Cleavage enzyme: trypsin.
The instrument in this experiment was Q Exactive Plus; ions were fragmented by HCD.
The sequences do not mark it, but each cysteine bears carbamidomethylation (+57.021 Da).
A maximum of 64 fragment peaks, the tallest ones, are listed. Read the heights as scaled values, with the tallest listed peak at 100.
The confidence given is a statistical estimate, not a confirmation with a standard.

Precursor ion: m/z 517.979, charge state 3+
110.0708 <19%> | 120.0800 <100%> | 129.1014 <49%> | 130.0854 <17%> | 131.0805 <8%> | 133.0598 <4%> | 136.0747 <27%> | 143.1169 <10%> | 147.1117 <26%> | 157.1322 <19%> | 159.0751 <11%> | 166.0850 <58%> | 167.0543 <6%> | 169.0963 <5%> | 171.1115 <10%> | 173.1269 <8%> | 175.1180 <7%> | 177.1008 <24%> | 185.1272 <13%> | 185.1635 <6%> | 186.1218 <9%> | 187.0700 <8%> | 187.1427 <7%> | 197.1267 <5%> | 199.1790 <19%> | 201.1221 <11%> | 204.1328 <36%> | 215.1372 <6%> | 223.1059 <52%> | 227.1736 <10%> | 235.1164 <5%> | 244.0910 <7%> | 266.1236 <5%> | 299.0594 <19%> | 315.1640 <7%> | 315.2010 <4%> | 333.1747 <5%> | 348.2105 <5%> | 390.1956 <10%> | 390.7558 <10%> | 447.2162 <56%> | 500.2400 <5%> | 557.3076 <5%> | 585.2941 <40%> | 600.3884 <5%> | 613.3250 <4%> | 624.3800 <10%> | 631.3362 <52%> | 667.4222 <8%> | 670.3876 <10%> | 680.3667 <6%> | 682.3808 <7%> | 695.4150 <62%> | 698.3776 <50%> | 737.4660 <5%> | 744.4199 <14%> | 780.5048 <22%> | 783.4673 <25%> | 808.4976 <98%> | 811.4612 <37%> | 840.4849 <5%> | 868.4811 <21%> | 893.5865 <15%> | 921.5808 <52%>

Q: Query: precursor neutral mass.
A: In daltons, 1550.915, from (m/z − 1.00728) × 3.

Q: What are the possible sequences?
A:
1) ASPRVLAIILAGGEGK (99%)

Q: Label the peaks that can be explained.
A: 147.1117: y1 | 204.1328: y2 | 333.1747: y3 | 390.1956: y4 | 447.2162: y5 | 631.3362: y7 | 744.4199: y8 | 159.0751: b2 | 624.3800: b6 | 695.4150: b7 | 348.2105: b7^2+ | 808.4976: b8 | 921.5808: b9 | 129.1014: y1-H2O | 130.0854: y1-NH3 | 186.1218: y2-H2O | 315.1640: y3-H2O | 500.2400: y6-H2O | 613.3250: y7-H2O | 131.0805: a2 | 667.4222: a7 | 780.5048: a8 | 893.5865: a9 | 244.0910: int GGE

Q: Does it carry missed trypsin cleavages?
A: The peptide has 1, after R4.

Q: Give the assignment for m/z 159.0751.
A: m/z: 159.0751 | Ion: b2 | Description: the first 2 residues (AS), charge 1+